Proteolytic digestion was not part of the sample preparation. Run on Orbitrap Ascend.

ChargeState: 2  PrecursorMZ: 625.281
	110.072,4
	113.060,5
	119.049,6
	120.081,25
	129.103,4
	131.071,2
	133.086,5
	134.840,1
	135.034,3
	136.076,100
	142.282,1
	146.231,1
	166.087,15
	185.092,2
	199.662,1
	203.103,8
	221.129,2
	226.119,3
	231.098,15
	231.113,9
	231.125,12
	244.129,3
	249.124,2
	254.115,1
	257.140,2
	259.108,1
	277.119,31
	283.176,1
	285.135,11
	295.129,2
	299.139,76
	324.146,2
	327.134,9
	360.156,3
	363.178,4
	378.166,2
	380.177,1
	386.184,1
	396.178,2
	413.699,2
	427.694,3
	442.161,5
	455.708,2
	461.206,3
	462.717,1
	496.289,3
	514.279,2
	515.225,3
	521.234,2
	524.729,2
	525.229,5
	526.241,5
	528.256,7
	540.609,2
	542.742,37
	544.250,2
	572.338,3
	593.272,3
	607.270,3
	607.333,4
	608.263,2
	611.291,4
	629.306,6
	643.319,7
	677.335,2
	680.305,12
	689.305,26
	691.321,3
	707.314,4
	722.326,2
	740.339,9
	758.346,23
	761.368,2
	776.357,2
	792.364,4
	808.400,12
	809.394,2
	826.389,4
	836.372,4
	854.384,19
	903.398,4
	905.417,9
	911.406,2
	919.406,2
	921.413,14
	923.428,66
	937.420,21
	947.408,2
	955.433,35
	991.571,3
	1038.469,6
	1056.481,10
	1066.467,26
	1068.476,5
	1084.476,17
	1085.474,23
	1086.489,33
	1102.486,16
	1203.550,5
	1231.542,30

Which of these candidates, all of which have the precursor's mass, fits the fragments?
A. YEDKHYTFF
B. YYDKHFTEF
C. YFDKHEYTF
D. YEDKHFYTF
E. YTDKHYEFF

Selected: B, YYDKHFTEF.

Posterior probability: 99%
Identified fragments: imm(H) (110.07), imm(F) (120.08), imm(Y) (136.08), y1 (166.09), internal TE-CO (203.10), internal FT-CO (221.13), internal TE (231.10), internal FT-H2O (231.11), internal DK (244.13), internal FT (249.12), internal HF-CO (257.14), y2-H2O (277.12), internal HF (285.14), y2 (295.13), a2 (299.14), b2 (327.13), y3-H2O (378.17), internal HFT (386.18), y3 (396.18), b6^2 (427.69), b3 (442.16), internal KHFT (514.28), internal HFTE (515.23), y4-H2O (525.23), internal DKHF (528.26), b8^2 (542.74), internal YDKH (544.25), y5 (680.31), b5-H2O (689.31), b5 (707.31), y6 (808.40), a6 (826.39), b6-H2O (836.37), b6 (854.38), y7-H2O (905.42), y7 (923.43), b7-H2O (937.42), b7 (955.43), a8 (1056.48), b8-H2O (1066.47), y8-H2O (1068.48), b8 (1084.48), b8+i (1085.47), y8 (1086.49)